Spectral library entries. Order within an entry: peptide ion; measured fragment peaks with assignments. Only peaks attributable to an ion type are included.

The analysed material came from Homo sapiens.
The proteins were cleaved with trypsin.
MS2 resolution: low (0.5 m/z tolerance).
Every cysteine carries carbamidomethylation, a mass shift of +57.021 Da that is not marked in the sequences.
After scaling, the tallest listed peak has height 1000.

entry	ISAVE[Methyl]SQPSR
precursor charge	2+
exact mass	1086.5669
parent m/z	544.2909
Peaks
175.0; 24 <y1> / 254.1; 24 <b3-H2O>
353.1; 46 <b4-H2O> / 359.3; 134 <y3>
371.2; 46 <b4> / 487.3; 143 <y4>
535.6; 1000 <precursor-H2O 2+> / 574.5; 52 <y5>
601.5; 29 <b6> / 717.3; 135 <y6>
816.6; 42 <y7> / 887.5; 48 <y8>
888.5; 21 <y8 isotope> / 896.4; 25 <b9-NH3>
//
How sure: fairly high, 90%